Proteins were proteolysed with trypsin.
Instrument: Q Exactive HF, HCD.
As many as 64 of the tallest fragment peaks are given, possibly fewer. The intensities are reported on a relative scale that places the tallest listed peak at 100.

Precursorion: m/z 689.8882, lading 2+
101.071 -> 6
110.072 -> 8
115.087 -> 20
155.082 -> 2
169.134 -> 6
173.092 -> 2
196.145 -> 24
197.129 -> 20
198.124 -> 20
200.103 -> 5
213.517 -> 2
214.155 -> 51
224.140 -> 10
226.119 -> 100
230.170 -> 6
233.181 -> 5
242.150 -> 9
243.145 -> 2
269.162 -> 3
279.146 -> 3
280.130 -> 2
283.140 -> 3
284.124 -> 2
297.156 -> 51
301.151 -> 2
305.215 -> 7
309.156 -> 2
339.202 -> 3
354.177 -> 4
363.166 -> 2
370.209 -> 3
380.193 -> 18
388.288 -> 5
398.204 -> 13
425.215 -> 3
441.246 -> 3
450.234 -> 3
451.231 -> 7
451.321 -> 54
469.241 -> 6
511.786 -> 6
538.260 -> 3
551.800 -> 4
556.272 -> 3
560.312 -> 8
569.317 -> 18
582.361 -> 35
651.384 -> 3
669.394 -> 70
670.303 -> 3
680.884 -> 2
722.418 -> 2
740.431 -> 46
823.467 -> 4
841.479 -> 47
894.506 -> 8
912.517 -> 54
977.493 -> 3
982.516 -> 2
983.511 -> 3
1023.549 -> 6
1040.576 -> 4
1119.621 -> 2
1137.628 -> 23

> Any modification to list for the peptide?
Yes. Modification entry: a TMTpro tag on K10.

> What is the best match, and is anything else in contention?
QIPQATASMK(+304.21) (confidence 0.99)

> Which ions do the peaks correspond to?
a1 = 101.071, int. AT-H2O = 155.082, int. AT = 173.092, int. PQ-CO = 198.124, int. QA = 200.103, a2 = 214.155, b2-H2O = 224.140, int. PQ = 226.119, b2 = 242.150, int. QAT-H2O = 283.140, int. PQA = 297.156, int. QAT = 301.151, intact tag = 305.215, b3 = 339.202, int. PQAT = 398.204, b4-NH3 = 450.234, y1 = 451.321, int. PQATA = 469.241, y7-H2O^2 = 511.786, int. PQATAS = 556.272, y8-H2O^2 = 560.312, y8^2 = 569.317, y2 = 582.361, y3-H2O = 651.384, y3 = 669.394, prec-H2O^2 = 680.884, y4-H2O = 722.418, y4 = 740.431, y5-H2O = 823.467, y5 = 841.479, y6-H2O = 894.506, y6 = 912.517, y7-NH3 = 1023.549, y7 = 1040.576, y8-H2O = 1119.621, y8 = 1137.628

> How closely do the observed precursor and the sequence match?
That is an error of +0.6 ppm, since the calculated m/z is 689.8878.

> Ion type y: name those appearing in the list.
y1, y2, y3, y4, y5, y6, y7 and y8.